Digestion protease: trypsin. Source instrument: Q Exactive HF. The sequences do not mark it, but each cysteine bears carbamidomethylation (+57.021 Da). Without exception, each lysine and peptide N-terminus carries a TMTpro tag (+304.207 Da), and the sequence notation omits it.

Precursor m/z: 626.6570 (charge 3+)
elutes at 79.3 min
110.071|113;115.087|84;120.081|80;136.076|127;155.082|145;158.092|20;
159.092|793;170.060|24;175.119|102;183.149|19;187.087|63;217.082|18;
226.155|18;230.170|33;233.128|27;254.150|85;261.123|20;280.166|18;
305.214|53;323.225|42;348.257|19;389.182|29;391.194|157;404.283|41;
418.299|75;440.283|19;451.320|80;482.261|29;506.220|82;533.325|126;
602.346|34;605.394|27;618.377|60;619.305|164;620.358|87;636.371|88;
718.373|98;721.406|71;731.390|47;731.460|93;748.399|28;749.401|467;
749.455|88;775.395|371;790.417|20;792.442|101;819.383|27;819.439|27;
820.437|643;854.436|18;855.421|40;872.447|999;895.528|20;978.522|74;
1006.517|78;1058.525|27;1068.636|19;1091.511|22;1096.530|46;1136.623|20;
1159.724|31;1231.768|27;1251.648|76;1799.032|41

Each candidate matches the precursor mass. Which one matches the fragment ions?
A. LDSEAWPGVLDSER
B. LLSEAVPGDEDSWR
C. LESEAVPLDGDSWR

Choice A, LDSEAWPGVLDSER. The matched b and y ions number 14 for A, 2 for B and 2 for C.

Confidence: confident
Peak labels:
872.447,y8
159.092,Imm-W
820.437,b5
749.401,b4
775.395,y7
619.305,y5
391.194,y3
155.082,internal-PG
533.325,b2
175.119,y1
792.442,a5
718.373,y6
620.358,b3
254.150,internal-PGV
506.220,y4
1006.517,b6
418.299,b1
978.522,a6
721.406,a4
305.214,tag ion
731.390,b4-H2O
855.421,y8-NH3
602.346,b3-H2O
482.261,internal-PGVLD
1058.525,y9
158.092,y1-NH3
854.436,y8-H2O
217.082,internal-SE